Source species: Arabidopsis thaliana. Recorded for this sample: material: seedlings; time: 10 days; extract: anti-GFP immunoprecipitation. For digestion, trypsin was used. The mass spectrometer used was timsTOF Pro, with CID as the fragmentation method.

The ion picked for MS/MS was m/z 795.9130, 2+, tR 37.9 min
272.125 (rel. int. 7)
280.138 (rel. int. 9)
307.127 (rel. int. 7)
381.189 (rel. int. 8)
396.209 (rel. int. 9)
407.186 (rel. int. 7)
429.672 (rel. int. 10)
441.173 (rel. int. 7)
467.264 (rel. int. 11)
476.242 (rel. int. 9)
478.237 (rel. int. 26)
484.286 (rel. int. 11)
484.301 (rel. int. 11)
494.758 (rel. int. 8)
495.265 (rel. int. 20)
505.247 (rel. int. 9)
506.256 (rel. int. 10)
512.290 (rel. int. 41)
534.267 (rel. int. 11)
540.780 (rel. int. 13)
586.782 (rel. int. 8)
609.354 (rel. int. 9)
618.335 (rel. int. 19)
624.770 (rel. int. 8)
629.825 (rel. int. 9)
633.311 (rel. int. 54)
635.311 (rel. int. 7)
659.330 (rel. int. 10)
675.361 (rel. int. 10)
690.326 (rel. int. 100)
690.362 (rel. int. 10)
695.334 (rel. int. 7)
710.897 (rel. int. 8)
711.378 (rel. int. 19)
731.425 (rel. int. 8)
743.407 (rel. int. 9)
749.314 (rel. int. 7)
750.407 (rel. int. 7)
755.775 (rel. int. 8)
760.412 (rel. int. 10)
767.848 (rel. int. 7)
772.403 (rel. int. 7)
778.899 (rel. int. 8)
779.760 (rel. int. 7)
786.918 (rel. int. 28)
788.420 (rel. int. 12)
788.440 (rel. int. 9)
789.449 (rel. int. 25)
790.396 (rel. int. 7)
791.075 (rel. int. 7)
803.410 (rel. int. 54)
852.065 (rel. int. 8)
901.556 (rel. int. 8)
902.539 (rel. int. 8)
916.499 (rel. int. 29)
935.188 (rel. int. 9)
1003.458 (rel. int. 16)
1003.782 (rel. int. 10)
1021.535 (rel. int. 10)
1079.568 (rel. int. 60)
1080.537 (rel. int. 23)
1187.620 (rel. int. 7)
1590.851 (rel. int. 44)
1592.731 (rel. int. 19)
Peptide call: GINQVYIIGGDGTQR, 0.90
Modifications: none; Formula: C68H111N21O23; Monoisotopic mass: 1589.8162 Da; Error: -3.0 ppm; Matched intensity: 47%; Bonds covered: 6 of 14; Measured neutral mass: 1589.811 Da; Order not shown by the fragments: G1-V5, G10-G12, T13-R15
Peaks accounted for:
272.125 (rel. int. 7) = ?
280.138 (rel. int. 9) = ?
307.127 (rel. int. 7) = ?
381.189 (rel. int. 8) = ?
396.209 (rel. int. 9) = ?
407.186 (rel. int. 7) = ?
429.672 (rel. int. 10) = ?
441.173 (rel. int. 7) = ?
467.264 (rel. int. 11) = ?
476.242 (rel. int. 9) = ?
478.237 (rel. int. 26) = ?
484.286 (rel. int. 11) = ?
484.301 (rel. int. 11) = ?
494.758 (rel. int. 8) = ?
495.265 (rel. int. 20) = b(5)-NH3
505.247 (rel. int. 9) = int NQVY
506.256 (rel. int. 10) = ?
512.290 (rel. int. 41) = b(5)
534.267 (rel. int. 11) = ?
540.780 (rel. int. 13) = ?
586.782 (rel. int. 8) = ?
609.354 (rel. int. 9) = ?
618.335 (rel. int. 19) = ?
624.770 (rel. int. 8) = ?
629.825 (rel. int. 9) = ?
633.311 (rel. int. 54) = y(6)
635.311 (rel. int. 7) = ?
659.330 (rel. int. 10) = ?
675.361 (rel. int. 10) = b(6)
690.326 (rel. int. 100) = y(7)
690.362 (rel. int. 10) = ?
695.334 (rel. int. 7) = ?
710.897 (rel. int. 8) = ?
711.378 (rel. int. 19) = ?
731.425 (rel. int. 8) = ?
743.407 (rel. int. 9) = ?
749.314 (rel. int. 7) = ?
750.407 (rel. int. 7) = ?
755.775 (rel. int. 8) = ?
760.412 (rel. int. 10) = ?
767.848 (rel. int. 7) = ?
772.403 (rel. int. 7) = ?
778.899 (rel. int. 8) = ?
779.760 (rel. int. 7) = ?
786.918 (rel. int. 28) = prec-H2O^2
788.420 (rel. int. 12) = ?
788.440 (rel. int. 9) = b(7)
789.449 (rel. int. 25) = ?
790.396 (rel. int. 7) = ?
791.075 (rel. int. 7) = ?
803.410 (rel. int. 54) = y(8)
852.065 (rel. int. 8) = ?
901.556 (rel. int. 8) = ?
902.539 (rel. int. 8) = ?
916.499 (rel. int. 29) = y(9)
935.188 (rel. int. 9) = ?
1003.458 (rel. int. 16) = ?
1003.782 (rel. int. 10) = ?
1021.535 (rel. int. 10) = ?
1079.568 (rel. int. 60) = y(10)
1080.537 (rel. int. 23) = ?
1187.620 (rel. int. 7) = b(12)
1590.851 (rel. int. 44) = prec
1592.731 (rel. int. 19) = ?